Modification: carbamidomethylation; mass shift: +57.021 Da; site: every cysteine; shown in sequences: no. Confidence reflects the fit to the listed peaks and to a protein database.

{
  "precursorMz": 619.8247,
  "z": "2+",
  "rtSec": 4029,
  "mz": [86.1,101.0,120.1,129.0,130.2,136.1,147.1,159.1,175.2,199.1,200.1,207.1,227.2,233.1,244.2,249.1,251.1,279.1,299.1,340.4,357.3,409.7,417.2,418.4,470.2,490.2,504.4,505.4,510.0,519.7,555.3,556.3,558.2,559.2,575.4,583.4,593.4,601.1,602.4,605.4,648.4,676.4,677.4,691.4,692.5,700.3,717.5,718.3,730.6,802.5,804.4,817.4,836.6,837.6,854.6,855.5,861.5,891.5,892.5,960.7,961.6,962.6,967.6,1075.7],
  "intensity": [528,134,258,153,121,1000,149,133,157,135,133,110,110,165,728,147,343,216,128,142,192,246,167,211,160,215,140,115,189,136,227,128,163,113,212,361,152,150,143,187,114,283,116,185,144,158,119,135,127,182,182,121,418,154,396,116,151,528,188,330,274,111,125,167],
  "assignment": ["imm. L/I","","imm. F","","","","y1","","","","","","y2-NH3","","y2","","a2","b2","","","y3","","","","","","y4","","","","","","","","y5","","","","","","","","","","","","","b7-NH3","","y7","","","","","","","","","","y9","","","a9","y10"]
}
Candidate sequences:
  YDGTNLAFLPK (99%)
Mods: none; Chemical formula: C58H87N13O17; Mass error: +0.5 ppm; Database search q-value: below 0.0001; Protein match: Apicomplexan specific, related protein (TGME49_223790, S8G5H2); Protein positions: 868-878; Species: Toxoplasma gondii; Measured neutral mass: 1237.635 Da; Order not fixed by the main ion series: G3-T4, N5-L6

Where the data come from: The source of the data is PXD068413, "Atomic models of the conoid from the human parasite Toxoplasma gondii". The specimen is from Toxoplasma gondii. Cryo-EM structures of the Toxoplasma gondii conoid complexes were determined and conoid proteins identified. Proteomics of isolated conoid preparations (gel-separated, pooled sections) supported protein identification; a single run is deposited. The proteins had been digested by trypsin. Source instrument: Orbitrap Eclipse. Fragments were measured at unit resolution, so match them within 0.5 m/z.